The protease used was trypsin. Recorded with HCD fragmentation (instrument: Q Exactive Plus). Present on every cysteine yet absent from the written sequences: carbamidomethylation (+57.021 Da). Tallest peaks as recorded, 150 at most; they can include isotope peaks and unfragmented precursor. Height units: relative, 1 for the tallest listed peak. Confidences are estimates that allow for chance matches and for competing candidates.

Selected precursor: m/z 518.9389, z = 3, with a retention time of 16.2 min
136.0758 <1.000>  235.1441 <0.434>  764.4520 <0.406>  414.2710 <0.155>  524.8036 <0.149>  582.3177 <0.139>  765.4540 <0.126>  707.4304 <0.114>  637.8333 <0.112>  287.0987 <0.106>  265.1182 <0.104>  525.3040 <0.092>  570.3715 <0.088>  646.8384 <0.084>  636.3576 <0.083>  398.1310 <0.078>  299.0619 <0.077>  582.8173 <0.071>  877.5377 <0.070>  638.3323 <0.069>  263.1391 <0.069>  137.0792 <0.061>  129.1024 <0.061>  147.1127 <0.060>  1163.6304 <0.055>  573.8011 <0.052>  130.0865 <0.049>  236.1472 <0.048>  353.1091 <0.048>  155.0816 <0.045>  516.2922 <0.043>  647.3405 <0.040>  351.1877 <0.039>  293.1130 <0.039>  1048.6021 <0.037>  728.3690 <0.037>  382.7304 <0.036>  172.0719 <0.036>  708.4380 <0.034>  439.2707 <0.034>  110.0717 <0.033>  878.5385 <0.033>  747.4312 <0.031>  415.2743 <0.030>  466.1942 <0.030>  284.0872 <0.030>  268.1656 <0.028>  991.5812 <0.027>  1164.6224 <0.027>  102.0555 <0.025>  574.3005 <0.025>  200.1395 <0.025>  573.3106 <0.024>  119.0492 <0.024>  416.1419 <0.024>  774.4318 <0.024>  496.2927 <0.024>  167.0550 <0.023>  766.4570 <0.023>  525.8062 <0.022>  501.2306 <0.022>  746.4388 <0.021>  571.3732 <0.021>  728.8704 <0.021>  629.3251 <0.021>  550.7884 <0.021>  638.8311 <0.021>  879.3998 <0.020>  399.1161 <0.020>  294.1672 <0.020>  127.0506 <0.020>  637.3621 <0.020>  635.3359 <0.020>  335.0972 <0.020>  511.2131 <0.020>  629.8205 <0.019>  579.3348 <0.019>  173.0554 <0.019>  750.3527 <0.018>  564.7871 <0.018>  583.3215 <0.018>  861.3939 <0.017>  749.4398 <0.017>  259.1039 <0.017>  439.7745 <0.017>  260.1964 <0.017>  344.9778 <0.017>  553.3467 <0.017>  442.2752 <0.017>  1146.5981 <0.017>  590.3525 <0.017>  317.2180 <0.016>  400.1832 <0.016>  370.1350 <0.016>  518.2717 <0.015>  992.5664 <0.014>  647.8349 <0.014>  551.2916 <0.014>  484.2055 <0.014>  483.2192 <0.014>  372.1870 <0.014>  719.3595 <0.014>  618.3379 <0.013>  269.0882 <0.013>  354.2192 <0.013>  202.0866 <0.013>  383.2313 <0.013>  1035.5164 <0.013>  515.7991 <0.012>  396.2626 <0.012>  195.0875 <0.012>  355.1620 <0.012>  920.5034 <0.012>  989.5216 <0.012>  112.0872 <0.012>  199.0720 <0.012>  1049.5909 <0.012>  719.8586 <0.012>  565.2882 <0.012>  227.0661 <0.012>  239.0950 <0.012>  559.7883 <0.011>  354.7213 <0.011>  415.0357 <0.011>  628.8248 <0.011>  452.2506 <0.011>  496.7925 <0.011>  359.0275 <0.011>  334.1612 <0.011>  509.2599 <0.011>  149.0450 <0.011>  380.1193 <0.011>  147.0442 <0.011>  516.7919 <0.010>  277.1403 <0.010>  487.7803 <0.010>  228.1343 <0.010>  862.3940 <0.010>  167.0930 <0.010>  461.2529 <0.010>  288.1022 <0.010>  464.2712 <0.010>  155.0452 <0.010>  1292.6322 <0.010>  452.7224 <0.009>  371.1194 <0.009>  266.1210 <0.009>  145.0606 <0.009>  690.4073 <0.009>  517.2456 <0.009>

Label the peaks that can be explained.
y1 (147.1127) | y2 (260.1964) | y3 (317.2180) | y4 (414.2710) | y5 (570.3715) | y6 (707.4304) | y6^2 (354.2192) | y7 (764.4520) | y7^2 (382.7304) | y8 (877.5377) | y8^2 (439.2707) | y9 (991.5812) | y9^2 (496.2927) | y10 (1048.6021) | y10^2 (524.8036) | y11 (1163.6304) | y11^2 (582.3177) | y12^2 (646.8384) | y13^2 (728.3690) | b2 (263.1391) | y1-H2O (129.1024) | y1-NH3 (130.0865) | y4-H2O (396.2626) | y5-NH3 (553.3467) | y6-NH3 (690.4073) | y7-NH3 (747.4312) | y9-NH3^2 (487.7803) | y10-NH3^2 (516.2922) | y11-NH3 (1146.5981) | y11-NH3^2 (573.8011) | y12-H2O^2 (637.8333) | y13-H2O^2 (719.3595) | a2 (235.1441) | internal N[Deamidated]G-CO (145.0606) | internal PG (155.0816) | internal GH-CO (167.0930) | internal GN (172.0719) | internal N[Deamidated]G (173.0554) | internal GH (195.0875) | internal NI-CO (200.1395) | internal NI (228.1343) | internal YE-CO (265.1182) | internal PGI (268.1656) | internal N[Deamidated]GN (287.0987) | internal YE (293.1130) | internal HR (294.1672) | internal GHR (351.1877) | internal N[Deamidated]GNI (400.1832) | internal EN[Deamidated]GN (416.1419) | internal IGHR (464.2712) | Imm-E (102.0555) | Imm-H (110.0717) | Imm-R-NH3 (112.0872) | Imm-Y (136.0758) | Imm-Y M+1 (137.0792) | a2 M+1 (236.1472) | internal YE-CO M+1 (266.1210) | internal N[Deamidated]GN M+1 (288.1022) | y6^2 M+1 (354.7213) | y7^2 M+1 (383.2313) | y4 M+1 (415.2743) | y8^2 M+1 (439.7745) | y9^2 M+1 (496.7925) | y10-NH3^2 M+1 (516.7919) | y10^2 M+1 (525.3040) | y10^2 M+2 (525.8062) | y5 M+1 (571.3732) | y11-NH3^2 M+1 (574.3005) | y11^2 M+1 (582.8173) | y11^2 M+2 (583.3215) | y12-H2O^2 M+1 (638.3323) | y12-H2O^2 M+2 (638.8311) | y12^2 M+1 (647.3405) | y6 M+1 (708.4380) | y13-H2O^2 M+1 (719.8586) | y13^2 M+1 (728.8704) | y7 M+1 (765.4540) | y7 M+2 (766.4570) | y8 M+1 (878.5385)

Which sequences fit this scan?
{"VYEN[Deamidated]GNIGHRPGIK": "99%"}

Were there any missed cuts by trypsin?
The peptide contains none.

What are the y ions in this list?
y1, y2, y3, y4, y5, y6, y7, y8, y9, y10, y11, y12 and y13.

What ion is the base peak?
m/z 136.0758 = Imm-Y; the immonium ion of tyrosine.

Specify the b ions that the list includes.
b2.